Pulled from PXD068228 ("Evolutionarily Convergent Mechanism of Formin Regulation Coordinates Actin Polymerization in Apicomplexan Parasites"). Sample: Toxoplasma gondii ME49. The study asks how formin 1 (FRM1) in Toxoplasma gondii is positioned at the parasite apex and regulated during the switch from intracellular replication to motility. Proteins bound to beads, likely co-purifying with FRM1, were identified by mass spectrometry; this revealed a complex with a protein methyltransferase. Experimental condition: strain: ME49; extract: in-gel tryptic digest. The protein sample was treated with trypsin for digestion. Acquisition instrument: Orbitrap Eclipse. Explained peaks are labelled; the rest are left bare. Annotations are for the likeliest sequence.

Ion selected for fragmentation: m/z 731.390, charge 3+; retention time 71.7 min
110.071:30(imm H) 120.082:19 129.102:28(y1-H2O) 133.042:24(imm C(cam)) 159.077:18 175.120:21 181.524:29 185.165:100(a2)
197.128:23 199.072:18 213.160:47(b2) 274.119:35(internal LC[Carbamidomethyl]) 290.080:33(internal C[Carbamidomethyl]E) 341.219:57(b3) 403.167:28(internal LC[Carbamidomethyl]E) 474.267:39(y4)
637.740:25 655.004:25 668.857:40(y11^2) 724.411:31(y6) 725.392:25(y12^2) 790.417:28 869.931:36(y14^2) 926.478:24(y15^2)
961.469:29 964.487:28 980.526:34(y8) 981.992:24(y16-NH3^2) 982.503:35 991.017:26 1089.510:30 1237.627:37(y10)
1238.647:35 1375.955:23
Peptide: LVQLC[Carbamidomethyl]ELVEQQQHIQAQK (confidence 0.99)
Mods: carbamidomethylation on C5; Elemental formula: C94H158N28O30S; Calculated mass: 2191.1419 Da; Explained intensity: 62%; Bond coverage: 9 of 17; Protein match: WD domain, G-beta repeat-containing protein (TGME49_311400, S8GCI0); Taxon: Toxoplasma gondii; Order taken from the database: L1-V2, C5-E6, E9-Q10, H13-I14, Q15-K18